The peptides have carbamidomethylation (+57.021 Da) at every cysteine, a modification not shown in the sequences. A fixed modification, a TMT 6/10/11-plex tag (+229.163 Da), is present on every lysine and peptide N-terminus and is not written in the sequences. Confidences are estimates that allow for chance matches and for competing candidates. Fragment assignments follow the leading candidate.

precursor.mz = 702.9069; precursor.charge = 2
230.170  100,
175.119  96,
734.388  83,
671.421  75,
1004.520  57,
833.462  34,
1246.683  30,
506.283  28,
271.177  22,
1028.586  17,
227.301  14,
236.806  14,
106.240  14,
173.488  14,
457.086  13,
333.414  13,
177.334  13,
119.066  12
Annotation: [(175.119, "y1"), (230.170, "tag ion"), (271.177, "y2-NH3"), (506.283, "b2"), (671.421, "y6"), (734.388, "b4"), (833.462, "b5"), (1004.520, "b7"), (1028.586, "y9")]
Leading candidate: FEIDVNGILR
Certainty: 0.99
Modified residues: only the fixed ones
Calculated mass: 1403.7976 Da
Explained intensity: 79%
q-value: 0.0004
From protein: Endoplasmic reticulum chaperone BiP (HSPA5, P11021)
Residues: 501-510
Observed mass: 1403.799 Da
Specificity: one end was not made by the enzyme

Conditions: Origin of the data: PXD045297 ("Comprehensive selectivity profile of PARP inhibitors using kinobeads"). Sample from Homo sapiens. Conditions of this sample: material: lysate mix of HEK293, K-562, HepG2 cells and placenta; method: kinobeads pull-down, TMT labelled. The enzyme used for digestion was trypsin.